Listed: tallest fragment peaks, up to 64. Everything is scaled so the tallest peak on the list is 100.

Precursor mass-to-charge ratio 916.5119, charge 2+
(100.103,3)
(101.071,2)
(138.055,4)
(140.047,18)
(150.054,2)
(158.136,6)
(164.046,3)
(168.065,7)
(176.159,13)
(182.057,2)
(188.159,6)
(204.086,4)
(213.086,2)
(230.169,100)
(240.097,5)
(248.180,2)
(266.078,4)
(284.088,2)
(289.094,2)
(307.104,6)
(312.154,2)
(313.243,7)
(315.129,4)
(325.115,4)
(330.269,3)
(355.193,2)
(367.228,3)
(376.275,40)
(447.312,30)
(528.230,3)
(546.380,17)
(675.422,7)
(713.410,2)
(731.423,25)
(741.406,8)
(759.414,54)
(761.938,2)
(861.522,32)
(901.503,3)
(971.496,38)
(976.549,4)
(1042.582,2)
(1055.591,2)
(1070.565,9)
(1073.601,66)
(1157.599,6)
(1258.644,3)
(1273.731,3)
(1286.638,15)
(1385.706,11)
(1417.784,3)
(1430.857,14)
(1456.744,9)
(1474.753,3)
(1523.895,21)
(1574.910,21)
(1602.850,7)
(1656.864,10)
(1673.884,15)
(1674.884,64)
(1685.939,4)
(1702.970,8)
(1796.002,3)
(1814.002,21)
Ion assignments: {"101.071": "imm. Q", "213.086": "int. PD", "230.169": "cleaved tag", "240.097": "b_2-H2O", "312.154": "int. PDV", "315.129": "b_3", "376.275": "y_1", "447.312": "y_2", "528.230": "int. PDVSE", "546.380": "y_3", "675.422": "y_4", "731.423": "a_5", "741.406": "b_5-H2O", "759.414": "b_5", "861.522": "y_6", "971.496": "b_7", "976.549": "y_7", "1055.591": "y_8-H2O", "1070.565": "b_8", "1073.601": "y_8", "1157.599": "b_9", "1258.644": "a_10", "1286.638": "b_10", "1385.706": "b_11", "1430.857": "y_9", "1456.744": "b_12", "1574.910": "y_11", "1685.939": "y_12-NH3", "1702.970": "y_12"}
Peptide: [+42.0106]-SQGSK[+229.1629]PDVSEVAK[+229.1629]
ID confidence: secure
Mods: acetylation on the N-terminus, a TMT 6/10/11-plex tag on K5 and a TMT 6/10/11-plex tag on K13; Formula: C73[13C]8H136N18[15N]2O27; Explained intensity: 67%; Cleavages seen: 12 of 12; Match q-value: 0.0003; From protein: Thypedin (NEMVEDRAFT_v1g238389, A7RHW3); Species: Nematostella vectensis; Neutral mass: 1831.009 Da; Order taken from the database: none

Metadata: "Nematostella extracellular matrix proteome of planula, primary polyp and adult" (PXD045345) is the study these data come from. Source organism: Nematostella vectensis. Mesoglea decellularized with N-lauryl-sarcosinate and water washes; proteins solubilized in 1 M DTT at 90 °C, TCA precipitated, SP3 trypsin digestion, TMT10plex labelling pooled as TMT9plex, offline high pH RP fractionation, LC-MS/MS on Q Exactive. Experimental condition: material: decellularized mesoglea (extracellular matrix). The proteins were cleaved with trypsin. Note that the instrument was Q Exactive.